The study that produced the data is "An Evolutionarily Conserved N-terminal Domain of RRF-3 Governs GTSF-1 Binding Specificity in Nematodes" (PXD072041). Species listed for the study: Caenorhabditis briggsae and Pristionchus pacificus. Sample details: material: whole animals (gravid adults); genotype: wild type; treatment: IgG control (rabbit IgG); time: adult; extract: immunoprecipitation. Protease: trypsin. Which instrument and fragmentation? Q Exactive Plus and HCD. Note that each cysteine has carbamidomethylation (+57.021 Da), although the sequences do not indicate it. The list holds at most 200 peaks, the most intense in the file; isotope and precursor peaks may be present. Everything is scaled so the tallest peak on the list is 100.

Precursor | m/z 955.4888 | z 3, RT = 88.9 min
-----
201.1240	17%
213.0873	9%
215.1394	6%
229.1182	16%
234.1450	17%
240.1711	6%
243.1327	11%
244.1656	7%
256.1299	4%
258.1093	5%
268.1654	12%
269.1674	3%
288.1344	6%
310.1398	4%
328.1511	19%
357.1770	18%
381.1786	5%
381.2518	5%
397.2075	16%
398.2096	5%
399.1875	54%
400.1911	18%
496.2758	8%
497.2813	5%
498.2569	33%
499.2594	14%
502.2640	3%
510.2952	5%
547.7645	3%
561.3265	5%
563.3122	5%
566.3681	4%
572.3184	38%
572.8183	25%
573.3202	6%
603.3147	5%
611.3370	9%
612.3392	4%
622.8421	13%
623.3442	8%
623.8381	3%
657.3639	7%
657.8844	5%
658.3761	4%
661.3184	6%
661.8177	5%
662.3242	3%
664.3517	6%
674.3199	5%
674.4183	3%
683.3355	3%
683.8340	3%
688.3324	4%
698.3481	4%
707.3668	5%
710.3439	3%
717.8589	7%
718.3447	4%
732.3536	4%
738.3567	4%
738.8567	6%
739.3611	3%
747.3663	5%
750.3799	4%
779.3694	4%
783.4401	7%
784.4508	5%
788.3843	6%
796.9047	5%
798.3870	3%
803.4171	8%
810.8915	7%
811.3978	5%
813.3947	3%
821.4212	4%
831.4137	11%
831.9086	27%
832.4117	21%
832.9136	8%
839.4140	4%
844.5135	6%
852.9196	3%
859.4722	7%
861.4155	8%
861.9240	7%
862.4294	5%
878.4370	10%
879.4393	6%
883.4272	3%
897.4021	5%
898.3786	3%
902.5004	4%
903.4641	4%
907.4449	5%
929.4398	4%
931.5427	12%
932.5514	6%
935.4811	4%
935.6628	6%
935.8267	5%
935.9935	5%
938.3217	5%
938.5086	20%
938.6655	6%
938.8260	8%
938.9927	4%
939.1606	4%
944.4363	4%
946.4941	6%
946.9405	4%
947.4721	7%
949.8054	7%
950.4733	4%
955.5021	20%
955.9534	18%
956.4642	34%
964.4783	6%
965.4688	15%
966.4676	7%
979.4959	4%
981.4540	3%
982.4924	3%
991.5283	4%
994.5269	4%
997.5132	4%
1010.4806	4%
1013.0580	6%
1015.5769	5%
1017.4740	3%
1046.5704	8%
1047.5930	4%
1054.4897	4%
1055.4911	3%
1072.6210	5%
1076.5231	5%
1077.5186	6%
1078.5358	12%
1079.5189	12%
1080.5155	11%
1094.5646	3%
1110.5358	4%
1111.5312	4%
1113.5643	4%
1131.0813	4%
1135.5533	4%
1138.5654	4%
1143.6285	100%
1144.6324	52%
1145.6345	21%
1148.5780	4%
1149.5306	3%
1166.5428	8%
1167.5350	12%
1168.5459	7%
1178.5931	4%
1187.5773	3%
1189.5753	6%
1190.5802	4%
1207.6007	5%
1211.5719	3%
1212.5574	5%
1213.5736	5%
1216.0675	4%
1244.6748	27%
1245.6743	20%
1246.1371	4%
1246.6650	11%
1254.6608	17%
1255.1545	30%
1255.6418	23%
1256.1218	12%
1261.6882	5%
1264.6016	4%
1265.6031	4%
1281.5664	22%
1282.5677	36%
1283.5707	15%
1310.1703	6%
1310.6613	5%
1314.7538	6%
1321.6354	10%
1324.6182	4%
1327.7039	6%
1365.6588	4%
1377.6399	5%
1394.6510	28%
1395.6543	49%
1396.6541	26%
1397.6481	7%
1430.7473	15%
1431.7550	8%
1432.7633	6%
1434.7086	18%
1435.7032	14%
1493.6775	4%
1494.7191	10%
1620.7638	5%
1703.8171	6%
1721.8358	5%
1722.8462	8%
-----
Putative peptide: VEQPGAIHLCSEIWTPDSGLLTEALK [strong, 90%]
Modifications: only the fixed ones
Formula: C127H202N32O41S
Calculated monoisotopic mass: 2863.4426 Da
Mass error: +0.7 ppm
Bonds covered: 11 of 25
From protein: long-chain-fatty-acid--CoA ligase (WBGene00281865, A0A8R1UY17)
Location: 683-708
Protein's organism: Pristionchus pacificus
Stretches of unproven order: V1-E2, P4-E12, G19-L20, T22-K26
Ions assigned: 201.1240 [a(2)] | 229.1182 [b(2)] | 357.1770 [b(3)] | 561.3265 [y(5)] | 563.3122 [y(11)-H2O++] | 572.3184 [y(11)++] | 572.8183 [y(11)++ 13C] | 573.3202 [y(11)++ 13C2] | 622.8421 [y(12)++] | 623.3442 [y(12)++ 13C] | 661.3184 [b(12)++] | 661.8177 [b(12)++ 13C] | 662.3242 [b(12)++ 13C2] | 674.4183 [y(6)] | 707.3668 [y(13)-NH3++] | 717.8589 [b(13)++] | 810.8915 [b(14)++] | 811.3978 [b(14)++ 13C] | 844.5135 [y(8)] | 852.9196 [b(15)-NH3++] | 861.4155 [b(15)++] | 861.9240 [b(15)++ 13C] | 862.4294 [b(15)++ 13C2] | 931.5427 [y(9)] | 932.5514 [y(9) 13C] | 949.8054 [precursor-NH3+++] | 1046.5704 [y(10)] | 1143.6285 [y(11)] | 1144.6324 [y(11) 13C] | 1145.6345 [y(11) 13C2] | 1244.6748 [y(12)] | 1245.6743 [y(12) 13C] | 1246.1371 [y(23)-NH3++] | 1254.6608 [y(23)++] | 1255.1545 [y(23)++ 13C] | 1310.1703 [y(24)-NH3++] | 1310.6613 [y(24)-NH3++ 13C] | 1321.6354 [b(12)] | 1430.7473 [y(13)] | 1431.7550 [y(13) 13C] | 1432.7633 [y(13) 13C2] | 1434.7086 [b(13)] | 1435.7032 [b(13) 13C] | 1620.7638 [b(14)] | 1703.8171 [b(15)-H2O] | 1721.8358 [b(15)] | 1722.8462 [b(15) 13C]